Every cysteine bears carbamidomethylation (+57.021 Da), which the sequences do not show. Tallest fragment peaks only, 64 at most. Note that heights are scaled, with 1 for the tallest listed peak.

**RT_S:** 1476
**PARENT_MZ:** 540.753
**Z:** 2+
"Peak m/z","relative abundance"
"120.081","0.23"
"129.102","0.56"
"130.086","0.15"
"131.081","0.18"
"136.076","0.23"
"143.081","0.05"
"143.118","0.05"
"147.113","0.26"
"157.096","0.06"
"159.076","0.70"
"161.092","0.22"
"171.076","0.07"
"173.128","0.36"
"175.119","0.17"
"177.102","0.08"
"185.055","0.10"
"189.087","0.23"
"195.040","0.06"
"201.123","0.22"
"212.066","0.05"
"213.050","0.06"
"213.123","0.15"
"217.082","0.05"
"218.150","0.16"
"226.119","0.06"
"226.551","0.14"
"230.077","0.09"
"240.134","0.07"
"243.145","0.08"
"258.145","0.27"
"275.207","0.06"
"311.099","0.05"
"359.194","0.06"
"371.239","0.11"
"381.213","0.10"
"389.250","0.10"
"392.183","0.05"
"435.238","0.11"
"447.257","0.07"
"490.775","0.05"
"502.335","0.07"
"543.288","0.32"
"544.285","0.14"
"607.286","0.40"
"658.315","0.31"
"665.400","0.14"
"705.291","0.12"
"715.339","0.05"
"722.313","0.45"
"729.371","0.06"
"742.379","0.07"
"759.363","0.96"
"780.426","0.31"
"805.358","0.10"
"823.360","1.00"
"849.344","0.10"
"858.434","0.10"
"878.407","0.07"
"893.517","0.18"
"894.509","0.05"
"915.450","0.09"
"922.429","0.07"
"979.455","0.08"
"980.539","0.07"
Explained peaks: 175.12 y1 | 435.24 y3 | 607.29 y5 | 722.31 y6 | 823.36 y7 | 922.43 y8 | 979.46 y9 | 159.08 b2 | 258.15 b3 | 359.19 b4 | 371.24 y3-CH4SO | 543.29 y5-CH4SO | 658.32 y6-CH4SO | 705.29 y6-NH3 | 759.36 y7-CH4SO | 805.36 y7-H2O | 858.43 y8-CH4SO | 915.45 y9-CH4SO | 240.13 b3-H2O | 131.08 a2
Assignment: TGVTDGDM[+15.9949]LR
ID confidence: 0.99
Modified residues: oxidation on M8
Calculated monoisotopic mass: 1079.4917 Da
Intensity explained: 50%
Backbone bonds with an ion: 7 of 9
Species: Fervidobacterium pennivorans
Cleavage: one end was not made by the enzyme

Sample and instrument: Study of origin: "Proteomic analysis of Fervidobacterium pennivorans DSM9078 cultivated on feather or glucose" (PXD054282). Origin (species): Fervidobacterium pennivorans DSM 9078. The sample: strain: DSM 9078; genome: CP003260. Cleavage enzyme: trypsin. The instrument in this experiment was Orbitrap Exploris 480.